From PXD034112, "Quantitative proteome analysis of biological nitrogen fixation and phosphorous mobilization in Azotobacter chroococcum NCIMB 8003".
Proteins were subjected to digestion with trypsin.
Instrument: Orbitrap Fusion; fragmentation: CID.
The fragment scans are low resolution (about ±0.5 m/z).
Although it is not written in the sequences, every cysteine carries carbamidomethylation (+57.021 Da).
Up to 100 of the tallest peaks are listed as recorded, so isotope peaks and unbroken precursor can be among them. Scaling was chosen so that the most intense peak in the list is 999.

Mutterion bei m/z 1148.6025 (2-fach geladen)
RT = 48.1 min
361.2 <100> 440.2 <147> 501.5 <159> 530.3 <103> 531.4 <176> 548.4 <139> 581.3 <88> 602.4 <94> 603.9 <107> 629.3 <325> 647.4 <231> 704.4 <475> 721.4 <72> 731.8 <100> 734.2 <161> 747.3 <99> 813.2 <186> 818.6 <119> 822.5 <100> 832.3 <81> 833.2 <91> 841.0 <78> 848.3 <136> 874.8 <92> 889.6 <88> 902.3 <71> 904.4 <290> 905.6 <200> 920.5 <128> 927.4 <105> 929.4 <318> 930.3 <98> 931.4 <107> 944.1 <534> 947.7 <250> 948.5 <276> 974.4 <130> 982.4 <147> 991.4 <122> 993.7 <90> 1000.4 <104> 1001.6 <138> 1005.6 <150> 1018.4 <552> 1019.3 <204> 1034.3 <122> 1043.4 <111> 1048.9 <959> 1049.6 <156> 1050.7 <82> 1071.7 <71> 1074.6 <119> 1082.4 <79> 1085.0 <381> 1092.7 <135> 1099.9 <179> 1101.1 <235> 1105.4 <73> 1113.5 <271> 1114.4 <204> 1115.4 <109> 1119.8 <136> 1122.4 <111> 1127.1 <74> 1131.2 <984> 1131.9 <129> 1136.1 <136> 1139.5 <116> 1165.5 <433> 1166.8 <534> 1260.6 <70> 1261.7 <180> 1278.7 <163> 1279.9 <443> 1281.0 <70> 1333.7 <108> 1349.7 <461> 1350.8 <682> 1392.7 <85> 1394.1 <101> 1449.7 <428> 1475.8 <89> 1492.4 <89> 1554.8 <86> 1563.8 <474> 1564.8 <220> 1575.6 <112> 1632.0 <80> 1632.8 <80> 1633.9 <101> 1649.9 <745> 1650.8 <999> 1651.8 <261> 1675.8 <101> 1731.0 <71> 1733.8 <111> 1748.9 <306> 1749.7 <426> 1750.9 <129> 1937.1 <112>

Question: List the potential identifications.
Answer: {"EAPLHVSNVAIFNAETNKADR": "99%"}

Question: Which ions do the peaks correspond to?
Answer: 361.2 y3, 704.4 y6, 833.2 y7, 904.4 y8, 1165.5 y10, 1349.7 y12, 1649.9 y15, 1748.9 y16, 1048.9 y19²⁺, 548.4 b5, 647.4 b6, 734.2 b7, 848.3 b8, 947.7 b9, 1392.7 b13, 1731.0 y16-H2O, 530.3 b5-H2O, 629.3 b6-H2O, 929.4 b9-H2O, 1113.5 b11-H2O, 1675.8 b16-H2O, 1001.6 b10-NH3 or y9-NH3, 1018.4 y9 or b10, 1261.7 b12-NH3 or y11-NH3, 1278.7 y11 or b12, 1139.5 precursor-H2O²⁺, 905.6 y8+i, 1114.4 b11-H2O+i

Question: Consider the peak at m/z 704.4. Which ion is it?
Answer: m/z: 704.4 | Ion: y6 | Description: the last 6 residues (TNKADR), charge 1+

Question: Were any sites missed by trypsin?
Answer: The chain stayed uncut after K18, which makes 1.

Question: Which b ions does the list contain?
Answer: b5, b6, b7, b8, b9 and b13.

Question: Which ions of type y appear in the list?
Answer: y3, y6, y7, y8, y10, y12, y15, y16 and y19.